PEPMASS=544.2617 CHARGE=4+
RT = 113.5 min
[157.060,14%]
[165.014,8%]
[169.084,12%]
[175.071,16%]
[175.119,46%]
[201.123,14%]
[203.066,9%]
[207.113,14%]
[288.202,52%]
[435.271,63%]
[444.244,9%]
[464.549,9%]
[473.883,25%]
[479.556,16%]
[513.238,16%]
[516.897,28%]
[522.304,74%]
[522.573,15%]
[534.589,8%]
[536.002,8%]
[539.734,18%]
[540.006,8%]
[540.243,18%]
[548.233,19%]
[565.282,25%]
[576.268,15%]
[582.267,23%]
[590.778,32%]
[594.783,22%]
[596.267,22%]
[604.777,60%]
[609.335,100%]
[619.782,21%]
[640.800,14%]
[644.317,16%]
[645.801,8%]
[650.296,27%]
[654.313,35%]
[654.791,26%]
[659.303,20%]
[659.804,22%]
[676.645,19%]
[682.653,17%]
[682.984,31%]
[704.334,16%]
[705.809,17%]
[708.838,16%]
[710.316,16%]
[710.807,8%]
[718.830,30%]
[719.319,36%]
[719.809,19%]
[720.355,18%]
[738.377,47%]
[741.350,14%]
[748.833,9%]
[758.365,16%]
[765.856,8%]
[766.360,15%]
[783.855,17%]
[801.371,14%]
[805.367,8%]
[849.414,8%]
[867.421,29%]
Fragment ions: y1 at 175.119, y2 at 288.202, y3 at 435.271, y4 at 522.304, y5 at 609.335, y6 at 738.377, y7 at 867.421, y11²⁺ at 659.303, y12²⁺ at 708.838, y13²⁺ at 765.856, y14²⁺ at 801.371, b4 at 444.244, b6 at 644.317, b7 at 758.365, b10²⁺ at 548.233, b11²⁺ at 604.777, b12²⁺ at 654.313, b13²⁺ at 718.830, y7-H2O at 849.414, y11-H2O²⁺ at 650.296, b11-NH3²⁺ at 596.267, b12-NH3²⁺ at 645.801, b13-NH3²⁺ at 710.316, precursor-NH3⁴⁺ at 540.006, internal SS-H2O at 157.060, internal SS at 175.071, internal SD at 203.066, y11²⁺ 13C at 659.804, y13²⁺ 13C at 766.360
Call: KSDLEANVEALVEESSFLR with a calcium ion in place of two protons (+37.947 Da) (unlocalised) [fairly high]
Protein match: Keratin, type II cuticular Hb5 (KRT85, P78386) | Residues: 239-257

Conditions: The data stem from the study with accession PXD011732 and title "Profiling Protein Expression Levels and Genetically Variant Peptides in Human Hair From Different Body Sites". The sample comes from Homo sapiens. Proteins were cut into peptides with trypsin. These are HCD spectra acquired on Q Exactive.